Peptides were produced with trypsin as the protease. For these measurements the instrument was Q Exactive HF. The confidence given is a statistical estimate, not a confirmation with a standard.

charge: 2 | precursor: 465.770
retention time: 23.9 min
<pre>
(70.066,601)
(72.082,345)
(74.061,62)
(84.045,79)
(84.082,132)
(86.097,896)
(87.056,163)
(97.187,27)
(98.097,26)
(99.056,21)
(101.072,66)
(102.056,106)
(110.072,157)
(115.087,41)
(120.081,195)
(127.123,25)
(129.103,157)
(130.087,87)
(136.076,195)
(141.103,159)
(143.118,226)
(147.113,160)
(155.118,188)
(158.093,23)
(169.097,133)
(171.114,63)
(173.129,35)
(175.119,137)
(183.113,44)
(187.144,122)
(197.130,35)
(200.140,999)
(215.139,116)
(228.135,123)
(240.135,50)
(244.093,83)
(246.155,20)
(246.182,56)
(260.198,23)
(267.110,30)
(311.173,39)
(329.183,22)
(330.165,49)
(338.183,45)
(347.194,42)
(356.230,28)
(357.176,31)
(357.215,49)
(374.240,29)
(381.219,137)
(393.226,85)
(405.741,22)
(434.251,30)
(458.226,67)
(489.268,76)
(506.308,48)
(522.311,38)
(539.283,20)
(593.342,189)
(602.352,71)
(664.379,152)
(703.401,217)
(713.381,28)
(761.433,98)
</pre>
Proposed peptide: [+57.0215]-GLTLDQVK
Reliability: fair, 70%
Competing matches: something unlisted (speculative, 30%)
What each peak is:
72.082,Imm-V
74.061,Imm-T
84.045,Imm-Q-NH3
84.082,Imm-K-NH3
86.097,Imm-L/I
87.056,a1
101.072,Imm-Q
129.103,y1-H2O
130.087,y1-NH3
147.113,y1
187.144,internal LT-CO
197.130,internal LT-H2O
200.140,a2
215.139,internal LT
228.135,b2
244.093,internal DQ
246.182,y2
311.173,b3-H2O
329.183,b3
330.165,internal TLD
356.230,y3-H2O
357.176,internal LDQ
357.215,y3-NH3
374.240,y3
458.226,internal TLDQ
489.268,y4
539.283,b5-H2O
602.352,y5
703.401,y6